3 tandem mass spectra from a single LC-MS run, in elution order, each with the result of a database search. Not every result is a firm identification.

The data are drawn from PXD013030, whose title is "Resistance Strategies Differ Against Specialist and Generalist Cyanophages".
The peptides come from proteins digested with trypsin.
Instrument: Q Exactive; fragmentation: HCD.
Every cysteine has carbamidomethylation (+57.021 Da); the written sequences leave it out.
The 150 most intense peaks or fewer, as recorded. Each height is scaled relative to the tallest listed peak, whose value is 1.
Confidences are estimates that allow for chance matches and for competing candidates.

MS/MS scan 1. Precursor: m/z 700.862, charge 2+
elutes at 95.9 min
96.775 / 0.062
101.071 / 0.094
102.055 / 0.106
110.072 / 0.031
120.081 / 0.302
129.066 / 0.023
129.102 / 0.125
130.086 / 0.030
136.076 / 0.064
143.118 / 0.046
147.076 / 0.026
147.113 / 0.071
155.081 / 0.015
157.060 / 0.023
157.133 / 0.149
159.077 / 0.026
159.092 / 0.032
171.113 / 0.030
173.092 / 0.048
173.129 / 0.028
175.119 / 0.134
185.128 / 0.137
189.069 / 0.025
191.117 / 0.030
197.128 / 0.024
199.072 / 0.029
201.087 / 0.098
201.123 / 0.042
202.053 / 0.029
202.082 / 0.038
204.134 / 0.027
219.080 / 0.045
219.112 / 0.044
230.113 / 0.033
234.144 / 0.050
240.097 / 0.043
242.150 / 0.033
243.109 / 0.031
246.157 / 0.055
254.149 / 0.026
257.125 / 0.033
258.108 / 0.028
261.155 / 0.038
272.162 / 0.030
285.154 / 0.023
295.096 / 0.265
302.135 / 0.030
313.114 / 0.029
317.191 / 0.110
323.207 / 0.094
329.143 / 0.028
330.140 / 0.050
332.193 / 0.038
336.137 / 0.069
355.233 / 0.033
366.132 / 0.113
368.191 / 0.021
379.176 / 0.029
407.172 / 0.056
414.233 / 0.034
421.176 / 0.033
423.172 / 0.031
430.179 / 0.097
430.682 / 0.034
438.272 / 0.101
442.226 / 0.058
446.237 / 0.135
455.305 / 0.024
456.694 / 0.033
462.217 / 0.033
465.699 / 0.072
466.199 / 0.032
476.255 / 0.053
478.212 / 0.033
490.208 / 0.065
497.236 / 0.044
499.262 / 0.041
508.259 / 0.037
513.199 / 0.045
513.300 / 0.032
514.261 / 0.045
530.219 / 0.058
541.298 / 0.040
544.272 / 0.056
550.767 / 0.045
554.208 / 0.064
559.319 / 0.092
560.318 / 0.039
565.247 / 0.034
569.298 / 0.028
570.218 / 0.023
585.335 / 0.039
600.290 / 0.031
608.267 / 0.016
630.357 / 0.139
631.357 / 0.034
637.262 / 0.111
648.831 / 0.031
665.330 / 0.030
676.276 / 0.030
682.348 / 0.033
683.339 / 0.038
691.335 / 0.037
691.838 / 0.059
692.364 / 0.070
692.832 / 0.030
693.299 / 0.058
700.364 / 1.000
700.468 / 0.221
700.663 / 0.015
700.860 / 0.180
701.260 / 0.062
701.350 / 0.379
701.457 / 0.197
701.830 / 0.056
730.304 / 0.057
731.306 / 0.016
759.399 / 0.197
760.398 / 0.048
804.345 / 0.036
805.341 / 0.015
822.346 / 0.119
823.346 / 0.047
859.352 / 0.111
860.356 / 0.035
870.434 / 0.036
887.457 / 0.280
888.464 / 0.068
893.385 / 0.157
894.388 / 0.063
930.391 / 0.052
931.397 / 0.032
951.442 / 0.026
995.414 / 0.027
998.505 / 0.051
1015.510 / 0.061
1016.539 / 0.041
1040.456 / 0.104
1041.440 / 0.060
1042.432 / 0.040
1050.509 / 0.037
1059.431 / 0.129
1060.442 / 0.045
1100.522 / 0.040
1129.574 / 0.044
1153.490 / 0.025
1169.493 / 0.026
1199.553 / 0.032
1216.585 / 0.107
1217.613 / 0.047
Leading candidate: no confident match

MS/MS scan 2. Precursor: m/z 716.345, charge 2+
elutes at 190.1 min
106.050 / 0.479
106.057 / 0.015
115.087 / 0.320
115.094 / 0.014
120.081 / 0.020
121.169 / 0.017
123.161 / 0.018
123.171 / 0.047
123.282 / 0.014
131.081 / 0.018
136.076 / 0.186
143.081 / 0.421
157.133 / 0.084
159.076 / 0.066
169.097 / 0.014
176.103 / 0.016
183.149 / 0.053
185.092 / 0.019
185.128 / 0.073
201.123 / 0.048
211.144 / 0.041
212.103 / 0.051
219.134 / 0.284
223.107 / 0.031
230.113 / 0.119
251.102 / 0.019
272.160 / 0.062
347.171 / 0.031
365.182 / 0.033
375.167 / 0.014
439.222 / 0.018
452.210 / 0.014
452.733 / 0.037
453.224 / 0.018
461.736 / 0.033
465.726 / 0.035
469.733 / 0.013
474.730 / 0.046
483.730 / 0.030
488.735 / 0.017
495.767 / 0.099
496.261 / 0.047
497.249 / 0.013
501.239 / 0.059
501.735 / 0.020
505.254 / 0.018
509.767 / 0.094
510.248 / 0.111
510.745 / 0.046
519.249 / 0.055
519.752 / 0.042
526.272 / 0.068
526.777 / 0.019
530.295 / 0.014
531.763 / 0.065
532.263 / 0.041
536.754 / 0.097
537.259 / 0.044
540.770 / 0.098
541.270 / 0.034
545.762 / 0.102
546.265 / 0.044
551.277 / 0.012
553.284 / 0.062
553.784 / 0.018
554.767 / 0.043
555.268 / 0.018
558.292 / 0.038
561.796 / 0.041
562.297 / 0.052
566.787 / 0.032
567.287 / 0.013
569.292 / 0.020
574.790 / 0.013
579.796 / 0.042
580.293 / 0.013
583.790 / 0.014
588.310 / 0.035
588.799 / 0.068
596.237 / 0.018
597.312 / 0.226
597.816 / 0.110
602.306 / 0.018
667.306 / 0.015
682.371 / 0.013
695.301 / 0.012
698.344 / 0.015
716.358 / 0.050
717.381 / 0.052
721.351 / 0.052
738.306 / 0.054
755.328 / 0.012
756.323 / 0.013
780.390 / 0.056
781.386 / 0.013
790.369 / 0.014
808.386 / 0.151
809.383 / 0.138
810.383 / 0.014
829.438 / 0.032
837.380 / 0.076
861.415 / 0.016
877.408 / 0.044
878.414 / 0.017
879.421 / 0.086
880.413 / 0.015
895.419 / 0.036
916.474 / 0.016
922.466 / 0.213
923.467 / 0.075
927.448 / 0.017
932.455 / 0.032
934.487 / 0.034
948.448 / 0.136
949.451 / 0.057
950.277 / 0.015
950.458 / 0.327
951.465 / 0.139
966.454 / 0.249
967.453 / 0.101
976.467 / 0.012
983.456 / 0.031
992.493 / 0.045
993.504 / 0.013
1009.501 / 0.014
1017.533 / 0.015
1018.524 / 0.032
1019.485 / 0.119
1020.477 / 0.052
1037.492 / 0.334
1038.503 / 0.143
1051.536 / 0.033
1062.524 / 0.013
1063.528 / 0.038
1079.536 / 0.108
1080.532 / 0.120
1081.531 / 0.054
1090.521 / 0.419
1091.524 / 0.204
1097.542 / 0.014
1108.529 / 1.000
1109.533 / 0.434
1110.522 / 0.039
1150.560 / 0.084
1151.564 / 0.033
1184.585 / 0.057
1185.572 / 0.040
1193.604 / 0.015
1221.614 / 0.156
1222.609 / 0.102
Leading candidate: not identified

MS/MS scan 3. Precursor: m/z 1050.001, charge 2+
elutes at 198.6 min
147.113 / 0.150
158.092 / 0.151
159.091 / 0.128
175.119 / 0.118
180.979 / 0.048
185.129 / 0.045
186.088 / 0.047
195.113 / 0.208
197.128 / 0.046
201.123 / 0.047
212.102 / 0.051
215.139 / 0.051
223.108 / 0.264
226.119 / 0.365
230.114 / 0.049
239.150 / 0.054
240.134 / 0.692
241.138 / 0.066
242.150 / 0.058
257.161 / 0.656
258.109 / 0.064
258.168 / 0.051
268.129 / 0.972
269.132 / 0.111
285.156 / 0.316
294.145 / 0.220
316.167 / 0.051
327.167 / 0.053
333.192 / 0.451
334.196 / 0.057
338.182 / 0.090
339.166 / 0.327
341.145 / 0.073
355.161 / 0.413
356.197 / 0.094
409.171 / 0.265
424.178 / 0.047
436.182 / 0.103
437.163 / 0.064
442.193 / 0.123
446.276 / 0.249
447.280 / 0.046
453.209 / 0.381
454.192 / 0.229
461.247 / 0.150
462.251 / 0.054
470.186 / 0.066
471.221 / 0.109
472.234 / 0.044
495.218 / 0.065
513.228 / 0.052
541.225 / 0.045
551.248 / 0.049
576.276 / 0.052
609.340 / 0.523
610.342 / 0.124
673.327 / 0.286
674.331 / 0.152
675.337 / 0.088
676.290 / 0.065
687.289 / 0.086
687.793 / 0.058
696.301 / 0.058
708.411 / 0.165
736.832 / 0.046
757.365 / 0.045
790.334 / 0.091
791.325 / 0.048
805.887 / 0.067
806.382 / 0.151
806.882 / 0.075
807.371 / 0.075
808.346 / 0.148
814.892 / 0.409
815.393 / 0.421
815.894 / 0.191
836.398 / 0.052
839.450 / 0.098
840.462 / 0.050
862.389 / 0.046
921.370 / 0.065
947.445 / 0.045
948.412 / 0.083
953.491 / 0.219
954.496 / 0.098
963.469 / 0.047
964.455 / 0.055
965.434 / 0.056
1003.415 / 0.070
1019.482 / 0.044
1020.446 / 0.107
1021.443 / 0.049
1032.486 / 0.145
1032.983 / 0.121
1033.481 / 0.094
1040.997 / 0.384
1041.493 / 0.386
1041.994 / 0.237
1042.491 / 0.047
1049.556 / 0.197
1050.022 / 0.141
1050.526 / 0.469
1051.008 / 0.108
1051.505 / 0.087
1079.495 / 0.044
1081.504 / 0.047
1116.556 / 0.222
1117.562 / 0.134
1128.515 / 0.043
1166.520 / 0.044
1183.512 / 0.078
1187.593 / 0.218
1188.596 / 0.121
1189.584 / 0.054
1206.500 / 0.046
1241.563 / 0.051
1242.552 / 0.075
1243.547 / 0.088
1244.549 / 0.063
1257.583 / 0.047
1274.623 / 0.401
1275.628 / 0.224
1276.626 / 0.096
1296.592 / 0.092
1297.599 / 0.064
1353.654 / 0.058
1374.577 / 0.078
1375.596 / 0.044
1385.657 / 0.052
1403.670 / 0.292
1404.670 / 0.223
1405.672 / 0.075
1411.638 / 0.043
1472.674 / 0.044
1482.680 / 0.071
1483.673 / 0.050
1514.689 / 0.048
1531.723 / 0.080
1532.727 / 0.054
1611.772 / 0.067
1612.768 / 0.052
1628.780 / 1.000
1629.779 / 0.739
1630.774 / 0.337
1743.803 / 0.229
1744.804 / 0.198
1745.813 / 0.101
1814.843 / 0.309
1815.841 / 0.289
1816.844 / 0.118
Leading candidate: unknown